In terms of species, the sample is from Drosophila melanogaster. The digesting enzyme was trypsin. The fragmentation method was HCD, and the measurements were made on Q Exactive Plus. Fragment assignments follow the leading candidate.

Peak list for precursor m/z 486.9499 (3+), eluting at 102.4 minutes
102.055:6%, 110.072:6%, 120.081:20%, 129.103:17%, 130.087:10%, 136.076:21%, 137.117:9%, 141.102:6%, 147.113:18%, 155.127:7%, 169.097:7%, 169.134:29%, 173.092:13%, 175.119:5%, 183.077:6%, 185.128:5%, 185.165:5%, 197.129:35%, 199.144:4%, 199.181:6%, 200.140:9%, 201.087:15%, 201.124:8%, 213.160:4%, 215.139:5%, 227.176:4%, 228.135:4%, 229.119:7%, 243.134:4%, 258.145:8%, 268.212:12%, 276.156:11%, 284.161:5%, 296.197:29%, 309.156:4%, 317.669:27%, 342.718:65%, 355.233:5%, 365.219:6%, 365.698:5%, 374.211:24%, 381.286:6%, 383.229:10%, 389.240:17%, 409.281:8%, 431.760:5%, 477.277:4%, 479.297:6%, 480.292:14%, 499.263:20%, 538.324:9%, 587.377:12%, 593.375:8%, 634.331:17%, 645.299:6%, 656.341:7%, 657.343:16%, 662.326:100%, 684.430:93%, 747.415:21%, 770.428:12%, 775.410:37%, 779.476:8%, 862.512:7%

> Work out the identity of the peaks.
147.113 = y1 +K, 276.156 = y2 +E, 389.240 = y3 +I, 587.377 = y5 +VV, 684.430 = y6 +P, 342.718 = y6++, 228.135 = b2 +NI, 499.263 = b4 +RD, 662.326 = b5 +Y, 775.410 = b6 +I, 129.103 = y1-H2O, 130.087 = y1-NH3, 258.145 = y2-H2O, 645.299 = b5-NH3, 200.140 = a2, 634.331 = a5, 747.415 = a6, 169.134 = int PV-CO, 185.165 = int VI-CO, 197.129 = int PV, 199.144 = int VV, 213.160 = int VI, 215.139 = int IE-CO, 243.134 = int IE, 296.197 = int PVV, 409.281 = int IPVV, 538.324 = int PVVIE, 102.055 = imm E, 136.076 = imm Y

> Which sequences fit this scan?
NIRDYIPVVIEK, 99%

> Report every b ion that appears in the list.
b2, b4, b5 and b6.

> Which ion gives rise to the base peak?
The peak at m/z 662.326 belongs to b5, i.e. the first 5 residues (NIRDY), charge 1+.

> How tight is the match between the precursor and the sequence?
From the calculated m/z, 486.9487, an error of +2.5 ppm follows.

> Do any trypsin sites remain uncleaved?
Missed after R3; count 1.